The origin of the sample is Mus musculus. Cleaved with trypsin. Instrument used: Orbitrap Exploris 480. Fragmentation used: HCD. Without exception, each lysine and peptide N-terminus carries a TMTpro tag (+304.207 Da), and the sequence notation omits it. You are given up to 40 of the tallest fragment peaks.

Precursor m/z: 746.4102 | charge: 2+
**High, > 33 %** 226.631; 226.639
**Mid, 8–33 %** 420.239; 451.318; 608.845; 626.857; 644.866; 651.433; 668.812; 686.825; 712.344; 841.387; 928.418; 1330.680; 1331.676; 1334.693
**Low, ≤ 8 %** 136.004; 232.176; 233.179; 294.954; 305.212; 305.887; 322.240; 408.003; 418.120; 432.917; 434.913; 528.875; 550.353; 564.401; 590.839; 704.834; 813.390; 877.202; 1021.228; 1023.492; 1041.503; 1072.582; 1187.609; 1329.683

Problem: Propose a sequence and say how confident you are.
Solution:
  DYEESIK (prob. 99%)

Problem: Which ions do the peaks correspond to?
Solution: 451.318: y1, 564.401: y2, 651.433: y3, 1072.582: y6, 420.239: b1, 712.344: b3, 841.387: b4, 928.418: b5, 1041.503: b6, 1023.492: b6-H2O, 813.390: a4, 305.212: intact tag

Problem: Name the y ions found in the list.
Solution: y1, y2, y3 and y6.

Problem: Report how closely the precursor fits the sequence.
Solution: The computed m/z is 746.4130; the error is therefore -3.7 ppm.